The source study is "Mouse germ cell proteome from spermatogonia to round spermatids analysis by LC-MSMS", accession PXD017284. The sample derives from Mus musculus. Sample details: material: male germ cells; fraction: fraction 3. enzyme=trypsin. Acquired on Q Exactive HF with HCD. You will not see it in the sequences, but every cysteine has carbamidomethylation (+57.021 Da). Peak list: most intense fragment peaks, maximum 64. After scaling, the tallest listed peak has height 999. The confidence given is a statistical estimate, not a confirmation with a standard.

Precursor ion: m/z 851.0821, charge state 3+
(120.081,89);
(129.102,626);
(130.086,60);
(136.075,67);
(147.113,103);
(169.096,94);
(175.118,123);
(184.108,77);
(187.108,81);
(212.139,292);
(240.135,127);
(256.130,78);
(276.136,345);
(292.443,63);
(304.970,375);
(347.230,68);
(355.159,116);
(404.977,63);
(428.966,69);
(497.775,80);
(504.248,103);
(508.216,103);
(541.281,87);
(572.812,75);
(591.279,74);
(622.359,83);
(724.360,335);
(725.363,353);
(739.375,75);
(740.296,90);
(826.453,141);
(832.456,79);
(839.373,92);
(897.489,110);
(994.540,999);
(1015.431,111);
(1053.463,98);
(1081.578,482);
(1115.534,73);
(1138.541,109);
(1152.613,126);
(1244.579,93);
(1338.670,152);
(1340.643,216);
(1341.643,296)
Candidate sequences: {"M[Oxidation]KPPAACAGDVVDAASPASTVNHLR": "90%"}
PTMs: oxidation on M1
Elemental formula: C106H175N33O36S2
Calculated monoisotopic mass: 2550.2319 Da
Error: -2.9 ppm
Explained intensity: 46%
Species: Mus musculus
Precursor neutral mass: 2550.224 Da
Assigned peaks: 994.540 (y9), 1081.578 (y10), 276.136 (b2), 212.139 (b2-CH4SO), 1338.670 (y13), 826.453 (y7), 240.135 (PAA internal), 1152.613 (y11), 175.118 (y1), 1015.431 (b10), 897.489 (y8), 1138.541 (y23++), 508.216 (b10++), 541.281 (b5), 497.775 (y9++), 256.130 (ASP internal)